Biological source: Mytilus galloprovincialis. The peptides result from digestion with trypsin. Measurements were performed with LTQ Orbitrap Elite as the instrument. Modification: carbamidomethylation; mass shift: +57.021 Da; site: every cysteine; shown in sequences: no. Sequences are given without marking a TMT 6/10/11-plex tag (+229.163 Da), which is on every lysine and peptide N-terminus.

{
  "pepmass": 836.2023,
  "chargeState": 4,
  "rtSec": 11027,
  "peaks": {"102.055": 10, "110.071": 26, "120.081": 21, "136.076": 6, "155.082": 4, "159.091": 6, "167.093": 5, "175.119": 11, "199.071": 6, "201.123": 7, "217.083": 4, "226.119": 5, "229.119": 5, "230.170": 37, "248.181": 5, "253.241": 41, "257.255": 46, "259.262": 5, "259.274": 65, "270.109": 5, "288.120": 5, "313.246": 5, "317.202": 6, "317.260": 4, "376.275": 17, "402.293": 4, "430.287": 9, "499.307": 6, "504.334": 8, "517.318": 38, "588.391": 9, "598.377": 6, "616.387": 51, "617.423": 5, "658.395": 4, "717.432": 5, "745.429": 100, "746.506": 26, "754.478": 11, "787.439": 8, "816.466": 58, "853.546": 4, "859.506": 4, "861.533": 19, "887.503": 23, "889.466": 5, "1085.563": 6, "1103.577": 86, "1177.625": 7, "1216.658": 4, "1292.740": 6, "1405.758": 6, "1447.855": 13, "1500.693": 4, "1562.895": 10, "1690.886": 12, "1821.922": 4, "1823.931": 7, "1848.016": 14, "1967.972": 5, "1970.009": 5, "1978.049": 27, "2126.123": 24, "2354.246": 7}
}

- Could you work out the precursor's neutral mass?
  The m/z less the proton mass (1.00728), all multiplied by 4, is 3340.780 Da.

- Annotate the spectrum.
  175.119 y1 +R
746.506 y4 +KIT
861.533 y5 +D
1447.855 y8 +NKD
1562.895 y9 +D
1848.016 y12 +GLD
2126.123 y14 +FM
2354.246 y16 +DI
1177.625 y16^2
317.202 b1 +S
430.287 b2 +I
517.318 b3 +S
616.387 b4 +V
745.429 b5 +E
816.466 b6 +A
887.503 b7 +A
1103.577 b9 +TD
1216.658 b10 +I
499.307 b3-H2O
598.377 b4-H2O
1085.563 b9-H2O
402.293 a2
588.391 a4
717.432 a5
859.506 a7
199.071 int. TD-H2O
201.123 int. IS
217.083 int. TD
229.119 int. VE
270.109 int. ATD-H2O
288.120 int. ATD
102.055 immonium E
120.081 immonium F
230.170 tag ion

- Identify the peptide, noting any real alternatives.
    SISVEAATDIFMGLDDNKDDKITR, probability 99%

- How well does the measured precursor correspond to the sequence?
  Calc. m/z 836.2021, error +0.2 ppm.

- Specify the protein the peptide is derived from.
  Sulfhydryl light chain (MGAL_10B003648, A0A8B6FBT9), residues 39 to 62.